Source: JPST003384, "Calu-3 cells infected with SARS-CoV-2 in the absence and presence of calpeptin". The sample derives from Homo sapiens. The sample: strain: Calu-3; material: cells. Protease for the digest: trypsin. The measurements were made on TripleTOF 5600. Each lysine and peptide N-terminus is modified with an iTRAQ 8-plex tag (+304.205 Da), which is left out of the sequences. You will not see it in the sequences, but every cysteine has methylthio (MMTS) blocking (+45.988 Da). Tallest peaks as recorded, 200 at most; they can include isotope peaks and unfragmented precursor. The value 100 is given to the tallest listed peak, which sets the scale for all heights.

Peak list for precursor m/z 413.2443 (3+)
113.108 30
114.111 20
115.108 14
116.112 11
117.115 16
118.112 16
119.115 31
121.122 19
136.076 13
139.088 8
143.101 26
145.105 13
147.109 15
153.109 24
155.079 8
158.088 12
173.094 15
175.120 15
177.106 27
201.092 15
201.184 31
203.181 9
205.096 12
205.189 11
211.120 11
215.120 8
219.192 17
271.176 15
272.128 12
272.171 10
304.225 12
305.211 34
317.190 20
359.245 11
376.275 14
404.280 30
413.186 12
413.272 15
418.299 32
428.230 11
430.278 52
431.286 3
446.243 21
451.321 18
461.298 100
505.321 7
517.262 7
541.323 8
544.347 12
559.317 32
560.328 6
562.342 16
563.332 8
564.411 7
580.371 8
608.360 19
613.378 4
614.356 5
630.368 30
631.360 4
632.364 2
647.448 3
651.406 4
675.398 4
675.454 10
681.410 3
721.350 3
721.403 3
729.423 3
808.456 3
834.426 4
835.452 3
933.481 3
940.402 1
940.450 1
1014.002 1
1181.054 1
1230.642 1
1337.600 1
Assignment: VGFAEAARL, very high, 99%
Elemental formula: C49[13C]7H92N15[15N]O15
Theoretical neutral mass: 1236.7133 Da
Precursor error: -1.8 ppm
Matched intensity: 45%
Cleavages seen: 6 of 8
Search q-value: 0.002
From protein: Cathepsin D (CTSD, P07339)
Position in protein: 404-412
Taxon: Homo sapiens
Observed mass: 1236.711 Da
Residues the ladder does not order: A7-L9
Explained peaks: 113.11 tag reporter | 114.11 tag reporter | 115.11 tag reporter | 116.11 tag reporter | 117.12 tag reporter | 118.11 tag reporter | 119.12 tag reporter | 121.12 tag reporter | 271.18 y2-NH3 | 305.21 cleaved tag | 359.25 y3 | 404.28 b1 | 430.28 y4 | 461.30 b2 | 559.32 y5 | 580.37 a3 | 608.36 b3 | 630.37 y6 | 808.46 b5